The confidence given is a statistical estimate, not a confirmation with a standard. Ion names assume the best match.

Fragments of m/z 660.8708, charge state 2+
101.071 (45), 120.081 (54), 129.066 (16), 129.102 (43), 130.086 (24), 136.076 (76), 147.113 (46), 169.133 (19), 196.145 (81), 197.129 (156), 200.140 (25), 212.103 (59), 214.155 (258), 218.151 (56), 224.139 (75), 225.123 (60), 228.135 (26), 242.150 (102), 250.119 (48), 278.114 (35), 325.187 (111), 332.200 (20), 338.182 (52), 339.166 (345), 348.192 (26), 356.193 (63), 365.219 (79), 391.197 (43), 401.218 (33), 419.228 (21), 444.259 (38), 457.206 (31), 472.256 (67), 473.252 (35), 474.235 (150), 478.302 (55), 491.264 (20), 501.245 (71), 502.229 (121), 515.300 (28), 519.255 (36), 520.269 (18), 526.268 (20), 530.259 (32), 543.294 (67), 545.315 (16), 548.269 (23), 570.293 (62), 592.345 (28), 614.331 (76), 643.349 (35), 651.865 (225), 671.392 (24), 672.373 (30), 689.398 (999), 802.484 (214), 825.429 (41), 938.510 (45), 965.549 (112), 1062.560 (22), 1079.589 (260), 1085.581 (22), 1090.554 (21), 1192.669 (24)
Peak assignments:
147.113 y1
218.151 y2
365.219 y3
478.302 y4
592.345 y5
689.398 y6
802.484 y7
965.549 y8
1079.589 y9
1192.669 y10
242.150 b2
356.193 b3
519.255 b4
129.102 y1-H2O
130.086 y1-NH3
200.140 y2-H2O
348.192 y3-NH3
672.373 y6-NH3
1062.560 y9-NH3
224.139 b2-H2O
225.123 b2-NH3
338.182 b3-H2O
339.166 b3-NH3
501.245 b4-H2O
502.229 b4-NH3
614.331 b5-H2O
825.429 b7-H2O
938.510 b8-H2O
1085.581 b9-H2O
101.071 a1
214.155 a2
491.264 a4
651.865 p-H2O(2+)
212.103 PN internal
228.135 LN internal
250.119 NY-CO internal
278.114 NY internal
325.187 IPN internal
332.200 LFA internal
391.197 LNY internal
472.256 PNLF internal
543.294 PNLFA internal
120.081 imm F
136.076 imm Y
Top hit: QLNYIPNLFAK 99%
Monoisotopic mass: 1319.7238 Da | Explained intensity: 83% | Backbone bonds with an ion: 10 of 10 | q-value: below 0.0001 | Measured neutral mass: 1319.727 Da | Order not shown by the fragments: none

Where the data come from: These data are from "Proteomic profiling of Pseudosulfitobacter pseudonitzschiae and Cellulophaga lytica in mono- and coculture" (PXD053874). The study's record names Cellulophaga lytica and Pseudosulfitobacter pseudonitzschiae. Sample details: material: cells from agar colonies; medium: RMAR agar (1.2% agar). Enzyme: trypsin. Run on Orbitrap Exploris 480, fragmented with HCD.